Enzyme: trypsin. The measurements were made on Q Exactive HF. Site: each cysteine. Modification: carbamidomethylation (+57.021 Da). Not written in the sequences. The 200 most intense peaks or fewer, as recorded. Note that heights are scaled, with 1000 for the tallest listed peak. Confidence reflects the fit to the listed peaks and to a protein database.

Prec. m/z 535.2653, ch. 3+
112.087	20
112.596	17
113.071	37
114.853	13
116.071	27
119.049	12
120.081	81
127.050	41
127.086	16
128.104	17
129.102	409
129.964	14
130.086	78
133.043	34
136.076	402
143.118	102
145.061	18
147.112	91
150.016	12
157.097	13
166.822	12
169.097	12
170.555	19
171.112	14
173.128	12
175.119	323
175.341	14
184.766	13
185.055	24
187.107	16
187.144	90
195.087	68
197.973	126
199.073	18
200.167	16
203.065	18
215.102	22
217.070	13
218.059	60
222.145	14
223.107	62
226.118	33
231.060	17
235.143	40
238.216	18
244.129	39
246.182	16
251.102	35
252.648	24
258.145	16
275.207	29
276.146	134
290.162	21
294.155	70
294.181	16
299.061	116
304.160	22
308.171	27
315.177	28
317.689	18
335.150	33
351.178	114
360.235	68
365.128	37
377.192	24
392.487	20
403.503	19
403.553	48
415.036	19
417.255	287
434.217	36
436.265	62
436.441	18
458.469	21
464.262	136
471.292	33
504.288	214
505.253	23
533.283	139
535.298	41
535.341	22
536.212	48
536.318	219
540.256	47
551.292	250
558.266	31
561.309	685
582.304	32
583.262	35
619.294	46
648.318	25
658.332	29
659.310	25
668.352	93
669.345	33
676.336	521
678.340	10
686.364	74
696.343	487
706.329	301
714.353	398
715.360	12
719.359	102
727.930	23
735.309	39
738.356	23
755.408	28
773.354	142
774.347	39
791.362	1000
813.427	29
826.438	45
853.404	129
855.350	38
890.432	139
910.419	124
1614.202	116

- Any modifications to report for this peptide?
  No, there is none to report.

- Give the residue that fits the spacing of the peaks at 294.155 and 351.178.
  The two peaks differ by 57.023; this matches glycine (G), residue mass 57.021.

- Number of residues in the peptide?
  16 amino acid residues.

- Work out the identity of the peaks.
  y8: 791.362
y6: 561.309
y7: 676.336
b7-H2O: 696.343
a2: 129.102
immonium Y: 136.076
b7: 714.353
y1: 175.119
b15-H2O 2+: 706.329
y4: 417.255
b6: 551.292
y5: 504.288
y8-H2O: 773.354
y9: 890.432
b6-H2O: 533.283
b5: 464.262
b4: 351.178
internal GL-CO: 143.118
a7: 686.364
b3: 294.155
y3: 360.235
internal HG: 195.087
internal SY-CO: 223.107
a5: 436.265
internal GS-H2O: 127.050
internal SY: 251.102
b8: 813.427
y7-H2O: 658.332
internal HGL: 308.171
y7-NH3: 659.310
y5 2+: 252.648
internal VD: 215.102
immonium R-NH3: 112.087
internal DD-CO: 203.065
internal GS: 145.061
internal DD: 231.060
internal GLS: 258.145
internal VD-CO: 187.107
internal GL: 171.112
b2: 157.097
b7 isotope: 715.360

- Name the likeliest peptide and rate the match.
  GVHGLSYVDDGSGGKR, very strong
Likely co-fragmented peptide: CGFSNAVCR (2+), giving b2 218.059, y2 335.150, b3 365.128, y3 434.217, y4 505.253, y5 619.294, y8 910.419